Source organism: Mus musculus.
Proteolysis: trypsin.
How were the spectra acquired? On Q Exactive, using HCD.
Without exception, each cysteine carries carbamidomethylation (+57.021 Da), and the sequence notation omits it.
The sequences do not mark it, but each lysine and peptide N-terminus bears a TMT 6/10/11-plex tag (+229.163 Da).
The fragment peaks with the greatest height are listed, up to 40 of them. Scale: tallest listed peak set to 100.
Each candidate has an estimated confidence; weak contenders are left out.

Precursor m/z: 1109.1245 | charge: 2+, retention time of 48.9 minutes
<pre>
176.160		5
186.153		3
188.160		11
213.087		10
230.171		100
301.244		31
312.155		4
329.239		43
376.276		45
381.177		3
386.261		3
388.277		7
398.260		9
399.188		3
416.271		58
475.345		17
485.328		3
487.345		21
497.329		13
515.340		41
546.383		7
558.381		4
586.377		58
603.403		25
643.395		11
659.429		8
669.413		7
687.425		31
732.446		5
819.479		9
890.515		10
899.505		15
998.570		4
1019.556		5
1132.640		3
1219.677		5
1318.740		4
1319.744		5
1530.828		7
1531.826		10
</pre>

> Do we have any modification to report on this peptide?
The answer is no.

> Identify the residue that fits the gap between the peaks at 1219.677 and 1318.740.
Observed 99.063, residue mass 99.068, matched to valine (V).

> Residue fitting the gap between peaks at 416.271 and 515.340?
The match is valine (V): gap 99.069, residue mass 99.068.

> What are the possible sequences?
1. VSVATPDVSLEASEGAVK | 99%

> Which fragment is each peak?
213.09: internal PD, 230.17: tag ion, 301.24: a1, 312.16: internal PDV, 329.24: b1, 376.28: y1, 388.28: a2, 398.26: b2-18, 399.19: internal PDVS, 416.27: b2, 475.35: y2, 487.35: a3, 497.33: b3-18, 515.34: b3, 546.38: y3, 558.38: a4, 586.38: b4, 603.40: y4, 659.43: a5, 669.41: b5-18, 687.43: b5, 732.45: y5, 819.48: y6, 890.52: y7, 899.51: b7, 998.57: b8, 1019.56: y8, 1132.64: y9, 1219.68: y10, 1318.74: y11, 1319.74: y11 isotope, 1530.83: y13, 1531.83: y13 isotope

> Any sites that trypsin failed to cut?
None present.